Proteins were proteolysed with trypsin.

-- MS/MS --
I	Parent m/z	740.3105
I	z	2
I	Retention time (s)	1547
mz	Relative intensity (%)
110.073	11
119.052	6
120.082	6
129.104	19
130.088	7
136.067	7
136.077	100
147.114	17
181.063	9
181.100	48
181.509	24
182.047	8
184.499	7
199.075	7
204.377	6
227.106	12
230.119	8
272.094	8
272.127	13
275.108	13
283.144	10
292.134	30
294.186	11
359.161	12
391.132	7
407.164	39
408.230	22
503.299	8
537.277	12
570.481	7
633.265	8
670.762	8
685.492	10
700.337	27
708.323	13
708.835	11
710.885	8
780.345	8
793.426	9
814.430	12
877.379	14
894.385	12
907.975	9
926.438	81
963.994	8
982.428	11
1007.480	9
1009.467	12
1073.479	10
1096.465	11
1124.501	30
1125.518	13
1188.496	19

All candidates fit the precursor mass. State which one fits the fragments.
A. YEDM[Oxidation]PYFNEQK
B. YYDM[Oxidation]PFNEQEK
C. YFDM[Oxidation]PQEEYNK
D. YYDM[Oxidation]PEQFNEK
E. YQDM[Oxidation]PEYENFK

E = YQDM[Oxidation]PEYENFK.

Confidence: almost certain
Labelled peaks: immonium F at 120.08; y1-H2O at 129.10; y1-NH3 at 130.09; immonium Y at 136.08; y1 at 147.11; int PE at 227.11; b2-NH3 at 275.11; b2 at 292.13; y2 at 294.19; int QDM[Oxidation] at 391.13; b3 at 407.16; y3 at 408.23; y4 at 537.28; int PEYEN at 633.27; y5 at 700.34; parent-CH4SO 2+ at 708.32; y7 at 926.44; y8 at 1073.48; y9-CH4SO at 1124.50; y9 at 1188.50